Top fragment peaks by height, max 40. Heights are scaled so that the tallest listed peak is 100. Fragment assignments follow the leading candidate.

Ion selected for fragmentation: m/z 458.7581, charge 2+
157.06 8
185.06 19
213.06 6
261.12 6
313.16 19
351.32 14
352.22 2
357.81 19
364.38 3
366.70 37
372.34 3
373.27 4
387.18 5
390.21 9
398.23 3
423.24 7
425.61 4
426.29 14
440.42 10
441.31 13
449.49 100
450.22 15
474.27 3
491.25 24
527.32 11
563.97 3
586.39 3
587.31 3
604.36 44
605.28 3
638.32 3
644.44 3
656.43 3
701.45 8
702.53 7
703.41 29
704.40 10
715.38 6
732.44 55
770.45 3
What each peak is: 261.12: y2 +NK | 390.21: y3 +E | 491.25: y4 +T | 604.36: y5 +L | 732.44: y6 +Q | 366.70: y6++ | 423.24: y7++ +L | 185.06: b2 +AL | 313.16: b3 +Q | 426.29: b4 +L | 527.32: b5 +T | 656.43: b6 +E | 770.45: b7 +N | 373.27: y3-NH3 | 474.27: y4-NH3 | 586.39: y5-H2O | 587.31: y5-NH3 | 715.38: y6-NH3 | 357.81: y6-H2O++ | 638.32: b6-H2O | 157.06: a2 | 449.49: prec-H2O++ | 605.28: y5 13C
Sequence: ALQLTENK (very strong, 99%)
PTMs: none; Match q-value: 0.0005; Order not shown by the fragments: none

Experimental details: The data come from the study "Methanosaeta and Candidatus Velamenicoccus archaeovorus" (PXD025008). Sample conditions: run type: fraction series; organism: Methanosaeta and Candidatus Velamenicoccus archaeovorus (enrichment culture); material: cells; medium: methanogenic medium with limonene as carbon source; fraction: gel slice 10. Digestion protease: trypsin. Note that the data were acquired on LTQ Orbitrap Velos with CID fragmentation. Low-resolution MS/MS; allow 0.5 m/z on fragment masses.